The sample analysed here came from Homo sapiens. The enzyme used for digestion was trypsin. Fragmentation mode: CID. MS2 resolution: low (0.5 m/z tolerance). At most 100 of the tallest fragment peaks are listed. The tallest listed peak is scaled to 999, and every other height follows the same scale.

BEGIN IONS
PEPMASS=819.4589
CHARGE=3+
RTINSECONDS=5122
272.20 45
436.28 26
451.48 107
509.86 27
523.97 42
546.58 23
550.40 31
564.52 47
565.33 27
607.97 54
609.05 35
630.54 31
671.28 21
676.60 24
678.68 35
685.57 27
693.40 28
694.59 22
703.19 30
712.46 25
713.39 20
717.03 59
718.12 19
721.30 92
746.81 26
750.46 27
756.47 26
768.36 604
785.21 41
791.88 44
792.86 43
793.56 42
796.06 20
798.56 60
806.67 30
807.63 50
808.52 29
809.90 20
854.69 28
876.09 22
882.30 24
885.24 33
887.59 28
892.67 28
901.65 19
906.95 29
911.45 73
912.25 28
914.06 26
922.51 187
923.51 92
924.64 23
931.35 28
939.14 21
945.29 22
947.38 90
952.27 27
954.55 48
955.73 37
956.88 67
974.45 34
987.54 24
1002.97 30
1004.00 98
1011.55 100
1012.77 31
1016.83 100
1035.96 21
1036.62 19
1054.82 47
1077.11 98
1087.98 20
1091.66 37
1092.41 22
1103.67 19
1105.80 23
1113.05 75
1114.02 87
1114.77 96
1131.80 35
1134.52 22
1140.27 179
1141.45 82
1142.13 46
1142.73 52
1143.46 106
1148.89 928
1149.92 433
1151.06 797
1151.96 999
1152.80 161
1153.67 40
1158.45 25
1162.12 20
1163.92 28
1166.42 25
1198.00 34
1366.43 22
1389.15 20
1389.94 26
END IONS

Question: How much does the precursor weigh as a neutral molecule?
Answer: Taking the proton mass 1.00728 off the m/z and then multiplying by 3 gives 2455.355 Da.

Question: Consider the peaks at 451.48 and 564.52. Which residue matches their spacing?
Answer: The gap equals 113.04 and corresponds to leucine or isoleucine (L/I), which has a residue mass of 113.08.

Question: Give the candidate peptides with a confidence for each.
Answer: (tmtpro)-MNQEDFQSRPILELK(tmtpro) 99%

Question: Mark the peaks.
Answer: {"y1": 451.48, "y2": 564.52, "y4": 806.67, "y6": 1016.83, "y10^2": 768.36, "y14^2": 1011.55, "b1": 436.28, "b2": 550.40, "b4": 807.63, "b5": 922.51, "b9^2": 721.30, "b13^2": 947.38, "b14^2": 1004.00, "b4 13C": 808.52, "b5 13C": 923.51}

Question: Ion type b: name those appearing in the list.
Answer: b1, b2, b4, b5, b9, b13 and b14.

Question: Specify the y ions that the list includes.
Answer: y1, y2, y4, y6, y10 and y14.

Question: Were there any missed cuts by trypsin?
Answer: None.